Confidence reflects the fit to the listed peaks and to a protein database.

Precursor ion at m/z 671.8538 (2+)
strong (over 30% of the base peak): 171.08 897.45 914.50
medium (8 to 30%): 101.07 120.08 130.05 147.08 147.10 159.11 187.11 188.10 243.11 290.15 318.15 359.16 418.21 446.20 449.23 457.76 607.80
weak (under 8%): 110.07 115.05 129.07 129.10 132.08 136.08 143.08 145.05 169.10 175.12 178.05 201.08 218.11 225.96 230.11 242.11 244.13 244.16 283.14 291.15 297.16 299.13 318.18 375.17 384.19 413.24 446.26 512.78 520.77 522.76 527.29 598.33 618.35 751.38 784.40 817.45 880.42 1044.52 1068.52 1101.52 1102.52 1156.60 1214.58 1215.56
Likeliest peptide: SVGGQPAQSGLVSR
Confidence in the match: 90%
Intensity explained: 27% | Backbone bonds with an ion: 6 of 13 | Species: Chlamydomonas reinhardtii | Precursor neutral mass: 1341.693 Da
Peaks accounted for: y9 914.50; a2 159.11; b2 187.11; Q immonium 101.07; internal-GGQ 243.11; y9++ 457.76; y1 175.12; y12 1156.60; y6 618.35; internal-PAQS 384.19; internal-QPA 297.16; b2-H2O 169.10; y10-H2O++ 512.78; y8 817.45; b3 244.13; b4-H2O 283.14

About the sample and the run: Taxonomy: Chlamydomonas reinhardtii. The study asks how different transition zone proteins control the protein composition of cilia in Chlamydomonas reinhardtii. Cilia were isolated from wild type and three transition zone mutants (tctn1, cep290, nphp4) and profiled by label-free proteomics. Cilia isolated by pH shock deciliation and sucrose gradient; RIPA lysis, acetone precipitation, reduction/alkylation, trypsin digestion in SDC; nano-LC C18 (EASY-nLC1200) on Q Exactive HF-X, DDA top 20 HCD; label-free quantification. Experimental condition: strain: 21gr (CC-1690, mt+); genotype: wild type; material: cilia. Peptides were generated by digestion with trypsin. Fragmentation was carried out by HCD.